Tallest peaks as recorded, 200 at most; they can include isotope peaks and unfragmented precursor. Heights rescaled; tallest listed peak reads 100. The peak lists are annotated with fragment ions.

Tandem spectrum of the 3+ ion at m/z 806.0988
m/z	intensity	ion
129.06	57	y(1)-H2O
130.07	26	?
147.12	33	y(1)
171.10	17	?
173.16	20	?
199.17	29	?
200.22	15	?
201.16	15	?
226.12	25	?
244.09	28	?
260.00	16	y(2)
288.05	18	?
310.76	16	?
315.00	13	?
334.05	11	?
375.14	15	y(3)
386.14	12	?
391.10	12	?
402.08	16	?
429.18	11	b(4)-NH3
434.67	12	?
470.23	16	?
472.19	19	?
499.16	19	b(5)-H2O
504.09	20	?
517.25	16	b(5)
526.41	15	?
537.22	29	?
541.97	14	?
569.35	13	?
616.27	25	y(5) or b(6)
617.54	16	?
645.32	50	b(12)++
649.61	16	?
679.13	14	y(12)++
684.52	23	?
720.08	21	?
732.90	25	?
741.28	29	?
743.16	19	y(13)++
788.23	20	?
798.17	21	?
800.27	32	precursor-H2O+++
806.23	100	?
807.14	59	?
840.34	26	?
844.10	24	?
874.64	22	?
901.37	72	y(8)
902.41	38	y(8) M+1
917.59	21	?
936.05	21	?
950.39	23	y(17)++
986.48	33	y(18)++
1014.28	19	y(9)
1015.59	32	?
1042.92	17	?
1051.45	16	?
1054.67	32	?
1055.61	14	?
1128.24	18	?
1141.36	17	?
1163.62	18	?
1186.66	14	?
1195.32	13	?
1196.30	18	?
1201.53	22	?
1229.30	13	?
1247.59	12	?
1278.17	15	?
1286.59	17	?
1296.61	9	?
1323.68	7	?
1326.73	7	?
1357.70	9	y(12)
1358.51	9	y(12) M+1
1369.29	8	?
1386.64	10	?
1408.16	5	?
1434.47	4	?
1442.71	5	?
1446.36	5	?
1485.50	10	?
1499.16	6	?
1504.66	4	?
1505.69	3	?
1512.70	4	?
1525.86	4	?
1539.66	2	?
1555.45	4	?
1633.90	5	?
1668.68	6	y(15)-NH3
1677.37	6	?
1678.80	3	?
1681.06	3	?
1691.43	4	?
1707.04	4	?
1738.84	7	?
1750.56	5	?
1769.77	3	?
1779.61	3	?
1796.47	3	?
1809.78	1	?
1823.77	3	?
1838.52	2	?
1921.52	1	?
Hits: {"TTDKAVDLSKDDLLGDLLQDLK": "confident, 99%"}
PTMs: none
Calculated mass: 2415.2744 Da
Matched intensity: 28%
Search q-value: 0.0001
Precursor neutral mass: 2415.275 Da

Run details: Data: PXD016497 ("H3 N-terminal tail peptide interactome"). organism=Xenopus laevis. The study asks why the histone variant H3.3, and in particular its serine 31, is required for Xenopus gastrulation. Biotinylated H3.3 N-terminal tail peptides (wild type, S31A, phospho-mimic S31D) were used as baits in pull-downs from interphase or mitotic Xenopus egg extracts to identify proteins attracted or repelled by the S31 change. Sample conditions: material: egg extract; extract: biotinylated H3.3 N-terminal tail peptide pull-down, streptavidin beads. Peptides were produced with trypsin as the protease. For these measurements the instrument was Orbitrap Fusion and fragmentation was done by HCD. Expect fragment mass errors of up to 0.5 m/z.